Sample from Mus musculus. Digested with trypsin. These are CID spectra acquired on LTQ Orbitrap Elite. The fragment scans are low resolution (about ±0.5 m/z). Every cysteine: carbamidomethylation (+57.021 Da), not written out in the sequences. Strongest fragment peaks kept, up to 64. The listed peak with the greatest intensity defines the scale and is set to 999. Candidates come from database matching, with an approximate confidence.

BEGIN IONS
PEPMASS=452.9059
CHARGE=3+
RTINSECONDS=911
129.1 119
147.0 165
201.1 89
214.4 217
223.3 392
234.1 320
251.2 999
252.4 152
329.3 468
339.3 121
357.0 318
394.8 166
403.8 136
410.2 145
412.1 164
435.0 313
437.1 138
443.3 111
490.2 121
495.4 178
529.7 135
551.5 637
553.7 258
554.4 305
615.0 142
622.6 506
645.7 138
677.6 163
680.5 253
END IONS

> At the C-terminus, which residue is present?
K (lysine).

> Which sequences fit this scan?
LHKGDEGYGRPK
Estimated probability: 99%

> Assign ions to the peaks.
147.0 y1+, 201.1 y3++, 223.3 a2+, 251.2 b2+, 339.3 y6++, 403.8 y7++, 551.5 b5+, 553.7 y10++, 622.6 y11++, 677.6 y6+, 680.5 b6+

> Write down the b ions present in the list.
b2, b5 and b6.

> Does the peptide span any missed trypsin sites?
Count: 1. Location: after K3.

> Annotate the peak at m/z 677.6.
You are looking at y6+ at m/z 677.6, which corresponds to the last 6 residues (GYGRPK), charge 1+.